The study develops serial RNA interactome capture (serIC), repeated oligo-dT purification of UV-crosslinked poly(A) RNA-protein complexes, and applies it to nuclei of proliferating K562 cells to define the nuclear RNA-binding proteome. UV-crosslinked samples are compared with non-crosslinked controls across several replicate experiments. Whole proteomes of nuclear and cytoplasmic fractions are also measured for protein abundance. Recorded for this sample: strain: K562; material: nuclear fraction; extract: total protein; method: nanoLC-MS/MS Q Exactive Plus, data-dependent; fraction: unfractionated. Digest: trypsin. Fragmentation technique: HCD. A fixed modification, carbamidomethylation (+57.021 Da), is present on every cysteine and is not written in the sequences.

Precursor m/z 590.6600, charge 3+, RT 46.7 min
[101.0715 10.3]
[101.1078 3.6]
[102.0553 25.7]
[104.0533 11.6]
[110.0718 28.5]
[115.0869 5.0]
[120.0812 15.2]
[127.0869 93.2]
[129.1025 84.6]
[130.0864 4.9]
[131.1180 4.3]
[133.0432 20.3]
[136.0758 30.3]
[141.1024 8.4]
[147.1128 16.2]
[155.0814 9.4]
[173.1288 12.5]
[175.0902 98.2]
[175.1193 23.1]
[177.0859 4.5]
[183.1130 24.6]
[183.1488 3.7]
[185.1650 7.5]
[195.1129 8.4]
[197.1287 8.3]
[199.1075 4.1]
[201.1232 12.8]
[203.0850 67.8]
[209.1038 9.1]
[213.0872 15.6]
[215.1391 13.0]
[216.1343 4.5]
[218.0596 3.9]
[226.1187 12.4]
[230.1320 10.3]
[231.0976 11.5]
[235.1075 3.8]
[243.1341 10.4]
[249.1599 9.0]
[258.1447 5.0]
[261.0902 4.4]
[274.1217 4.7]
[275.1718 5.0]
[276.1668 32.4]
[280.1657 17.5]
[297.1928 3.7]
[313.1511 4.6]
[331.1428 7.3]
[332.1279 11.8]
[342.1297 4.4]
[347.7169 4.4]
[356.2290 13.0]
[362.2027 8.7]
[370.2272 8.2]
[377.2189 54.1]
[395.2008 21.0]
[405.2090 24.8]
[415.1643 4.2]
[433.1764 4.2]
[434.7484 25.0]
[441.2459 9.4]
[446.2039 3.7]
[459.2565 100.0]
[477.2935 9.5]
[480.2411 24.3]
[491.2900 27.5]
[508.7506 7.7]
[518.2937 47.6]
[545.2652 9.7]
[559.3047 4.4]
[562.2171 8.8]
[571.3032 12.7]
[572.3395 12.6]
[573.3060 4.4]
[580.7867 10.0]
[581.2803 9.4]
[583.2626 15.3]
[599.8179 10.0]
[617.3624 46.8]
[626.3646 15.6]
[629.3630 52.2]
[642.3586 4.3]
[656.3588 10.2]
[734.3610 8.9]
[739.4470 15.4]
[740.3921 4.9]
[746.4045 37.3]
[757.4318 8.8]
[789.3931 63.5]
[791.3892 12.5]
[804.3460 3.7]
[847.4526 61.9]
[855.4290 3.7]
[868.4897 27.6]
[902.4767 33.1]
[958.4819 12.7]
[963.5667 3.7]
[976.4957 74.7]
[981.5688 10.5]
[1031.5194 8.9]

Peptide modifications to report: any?
Modifications to report: none.

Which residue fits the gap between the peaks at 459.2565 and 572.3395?
Observed 113.0830, residue mass 113.0841, matched to leucine or isoleucine (L/I).

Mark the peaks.
147.1128 [y1], 275.1718 [y2], 362.2027 [y3], 459.2565 [y4], 230.1320 [y4 2+], 572.3395 [y5], 629.3630 [y6], 789.3931 [y7], 395.2008 [y7 2+], 902.4767 [y8], 1031.5194 [y9], 129.1025 [b2 2+], 626.3646 [b7], 739.4470 [b8], 370.2272 [b8 2+], 868.4897 [b9], 434.7484 [b9 2+], 981.5688 [b10], 491.2900 [b10 2+], 571.3032 [b11 2+], 599.8179 [b12 2+], 656.3588 [b13 2+], 130.0864 [y1-NH3], 258.1447 [y2-NH3], 441.2459 [y4-H2O], 963.5667 [b10-H2O], 101.1078 [a1], 226.1187 [int. AGP], 313.1511 [int. PSQ], 331.1428 [int. LCG], 101.0715 [imm(Q)], 102.0553 [imm(E)], 133.0432 [imm(C(cam))]

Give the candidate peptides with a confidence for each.
KKAGPGSLELCGLPSQK
Confidence in the match: confident

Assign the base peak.
That peak, m/z 459.2565, is y4: the last 4 residues (PSQK), charge 1+.

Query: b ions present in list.
b2, b7, b8, b9, b10, b11, b12 and b13.

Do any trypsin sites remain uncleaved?
2 missed: after K1 and K2.